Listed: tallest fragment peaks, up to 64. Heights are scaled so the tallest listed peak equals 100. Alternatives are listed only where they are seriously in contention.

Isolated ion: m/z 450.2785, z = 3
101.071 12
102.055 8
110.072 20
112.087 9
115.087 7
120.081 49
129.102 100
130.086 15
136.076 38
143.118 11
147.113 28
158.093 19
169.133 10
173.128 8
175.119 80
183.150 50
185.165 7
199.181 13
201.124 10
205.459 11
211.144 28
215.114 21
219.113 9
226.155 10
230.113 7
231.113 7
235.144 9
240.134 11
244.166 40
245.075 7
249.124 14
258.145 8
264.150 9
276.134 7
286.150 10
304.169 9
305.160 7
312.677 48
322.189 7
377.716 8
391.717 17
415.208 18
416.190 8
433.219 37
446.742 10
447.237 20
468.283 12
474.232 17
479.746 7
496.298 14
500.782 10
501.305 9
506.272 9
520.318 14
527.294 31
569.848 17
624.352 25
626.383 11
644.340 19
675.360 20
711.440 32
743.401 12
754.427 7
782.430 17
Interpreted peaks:
147.113  y1 +K
244.166  y2 +P
501.305  y4 +KE
711.440  y6 +PL
520.318  y9^2 +AEK
569.848  y10^2 +V
626.383  y11^2 +L
211.144  b2 +PL
129.102  y1-H2O
130.086  y1-NH3
226.155  y2-H2O
183.150  a2
468.283  internal-EKPL
102.055  E immonium
Likeliest peptide: PLVAEKPLKEPK - 99%
Modified residues: none
Formula: C63H109N15O17
Calculated mass: 1347.8126 Da
Backbone bonds with an ion: 7 of 11
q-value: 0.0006
Protein match: Glycine--tRNA ligase (GARS1, P41250)
Taxon: Homo sapiens
Observed mass: 1347.814 Da
Cleavage: one end was not made by the enzyme
Residues the ladder does not order: A4-K6, P7-L8, K9-E10

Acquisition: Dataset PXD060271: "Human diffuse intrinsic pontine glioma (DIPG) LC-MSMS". The sample is from Homo sapiens. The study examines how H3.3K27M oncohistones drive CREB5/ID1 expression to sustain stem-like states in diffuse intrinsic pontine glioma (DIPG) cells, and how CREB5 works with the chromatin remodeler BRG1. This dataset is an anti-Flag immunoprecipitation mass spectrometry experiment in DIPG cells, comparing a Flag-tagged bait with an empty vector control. Proteins were cut into peptides with trypsin. Spectra from Q Exactive HF, fragmentation method HCD.